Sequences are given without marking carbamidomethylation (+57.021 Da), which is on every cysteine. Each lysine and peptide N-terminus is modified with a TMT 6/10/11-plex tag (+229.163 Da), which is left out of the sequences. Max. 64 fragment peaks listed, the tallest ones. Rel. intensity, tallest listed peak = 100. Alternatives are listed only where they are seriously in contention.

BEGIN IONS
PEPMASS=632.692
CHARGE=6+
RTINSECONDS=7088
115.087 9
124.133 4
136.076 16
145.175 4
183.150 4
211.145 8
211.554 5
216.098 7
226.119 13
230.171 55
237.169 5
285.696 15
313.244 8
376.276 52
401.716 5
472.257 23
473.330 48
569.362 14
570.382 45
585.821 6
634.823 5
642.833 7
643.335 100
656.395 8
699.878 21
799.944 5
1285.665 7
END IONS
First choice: DRAEELINDLLSQIQSPNKPLYPQPPK
Conf.: highly likely
Mods: only the fixed ones
Molecular formula: C162[13C]12H283N40[15N]3O50
Calculated mass: 3790.1238 Da
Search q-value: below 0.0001
From protein: transketolase (tktb, Q6PHI8)
Taxon: Danio rerio
Order not shown by the fragments: D1-L6, I7-N8, L11-Q24
Assigned peaks: 136.08 [Y immonium] | 183.15 [internal PL-28] | 211.15 [internal PL] | 216.10 [internal SQ] | 226.12 [internal PQ] | 230.17 [whole tag] | 237.17 [y2^2] | 285.70 [y3^2] | 376.28 [y1] | 472.26 [b6^2] | 473.33 [y2] | 569.36 [internal PNK] | 570.38 [y3] | 585.82 [b8^2] | 634.82 [b9-17^2] | 643.34 [b9^2] | 656.40 [internal SPNK] | 699.88 [b10^2] | 1285.67 [b9]

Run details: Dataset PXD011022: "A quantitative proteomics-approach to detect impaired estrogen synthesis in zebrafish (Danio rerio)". Taxonomy: Danio rerio. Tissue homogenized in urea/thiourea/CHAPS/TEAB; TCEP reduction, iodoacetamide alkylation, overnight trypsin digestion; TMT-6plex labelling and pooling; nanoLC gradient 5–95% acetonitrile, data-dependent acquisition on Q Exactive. Digestion: trypsin. Which instrument? Q Exactive.